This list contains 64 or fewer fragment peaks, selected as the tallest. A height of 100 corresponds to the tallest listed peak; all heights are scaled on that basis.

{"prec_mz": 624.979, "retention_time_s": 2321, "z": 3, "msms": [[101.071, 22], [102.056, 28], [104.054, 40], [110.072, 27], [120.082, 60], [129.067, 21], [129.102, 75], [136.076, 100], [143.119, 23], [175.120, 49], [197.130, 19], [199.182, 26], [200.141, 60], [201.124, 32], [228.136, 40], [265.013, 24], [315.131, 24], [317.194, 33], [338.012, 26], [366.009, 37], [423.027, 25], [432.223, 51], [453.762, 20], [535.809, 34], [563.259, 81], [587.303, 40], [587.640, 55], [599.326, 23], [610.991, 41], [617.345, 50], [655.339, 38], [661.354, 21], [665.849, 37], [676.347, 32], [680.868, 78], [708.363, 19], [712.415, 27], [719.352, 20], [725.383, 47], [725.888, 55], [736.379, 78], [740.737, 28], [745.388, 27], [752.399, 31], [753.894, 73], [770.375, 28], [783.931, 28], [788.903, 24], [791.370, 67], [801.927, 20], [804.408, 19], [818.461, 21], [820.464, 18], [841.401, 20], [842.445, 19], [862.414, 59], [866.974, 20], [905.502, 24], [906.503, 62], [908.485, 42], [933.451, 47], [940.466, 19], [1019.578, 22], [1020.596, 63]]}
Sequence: GAGELPTGSAVAADIMDAAR, probability 0.99
Mods: none; Formula: C77H129N23O29S; Calculated mass: 1871.9047 Da; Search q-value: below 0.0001; Protein: Homoserine dehydrogenase (SAMN02745219_03400, A0A1M6MCQ2); Residues: 301-320; Measured neutral mass: 1871.915 Da; Order not shown by the fragments: G1-A2, G3-E4, L5-S9
Annotation: [(175.120, "y1"), (317.194, "y3"), (432.223, "y4"), (563.259, "y5"), (676.347, "y6"), (791.370, "y7"), (862.414, "y8"), (933.451, "y9"), (129.067, "b2"), (315.131, "b4"), (770.375, "b9"), (841.401, "b10"), (940.466, "b11"), (101.071, "a2"), (102.056, "imm E"), (104.054, "imm M")]

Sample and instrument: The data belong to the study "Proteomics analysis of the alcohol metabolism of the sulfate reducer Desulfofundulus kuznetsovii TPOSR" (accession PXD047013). Organism(s): Desulfofundulus sp. TPOSR. The sample: strain: TPOSR (DSM 110707); genome: GCF_011393055.1; material: cells; treatment: lactate (20 mM) as electron donor; time: mid-exponential phase. Proteolysis: trypsin. Precursors were fragmented using HCD; instrument: Orbitrap Exploris 480.